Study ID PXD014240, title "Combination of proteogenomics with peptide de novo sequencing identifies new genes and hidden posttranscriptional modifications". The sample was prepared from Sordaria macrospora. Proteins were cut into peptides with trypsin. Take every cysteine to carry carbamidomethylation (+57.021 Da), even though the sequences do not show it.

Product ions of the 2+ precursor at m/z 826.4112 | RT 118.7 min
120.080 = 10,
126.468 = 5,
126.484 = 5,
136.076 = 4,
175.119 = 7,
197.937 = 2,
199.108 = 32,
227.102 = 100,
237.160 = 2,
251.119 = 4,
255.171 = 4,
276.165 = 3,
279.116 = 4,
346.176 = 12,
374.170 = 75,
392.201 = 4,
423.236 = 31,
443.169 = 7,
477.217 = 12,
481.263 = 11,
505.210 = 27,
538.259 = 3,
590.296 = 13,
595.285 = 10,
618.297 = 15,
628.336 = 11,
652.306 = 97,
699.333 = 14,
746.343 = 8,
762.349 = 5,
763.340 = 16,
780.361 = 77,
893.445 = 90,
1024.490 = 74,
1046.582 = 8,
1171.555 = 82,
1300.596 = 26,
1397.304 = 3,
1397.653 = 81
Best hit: (fo)-IIPEFMLQGGDFTR
Confidence: 85%
Lower-ranked matches: anything else, 15%
Modified residues: formylation on the N-terminus; Observed mass: 1650.808 Da; Order not fixed by the main ion series: I1-I2
What each peak is: 175.119: y(1); 276.165: y(2); 423.236: y(3); 538.259: y(4); 595.285: y(5); 652.306: y(6); 780.361: y(7); 893.445: y(8); 1024.490: y(9); 1171.555: y(10); 1300.596: y(11); 1397.653: y(12); 699.333: y(12)++; 255.171: b(2); 481.263: b(4); 628.336: b(5); 762.349: y(7)-H2O; 763.340: y(7)-NH3; 237.160: b(2)-H2O; 199.108: PE-CO internal; 227.102: PE internal; 251.119: FM-CO internal; 279.116: FM internal; 374.170: PEF internal; 392.201: FML internal; 505.210: PEFM internal; 618.297: PEFML internal; 120.080: imm F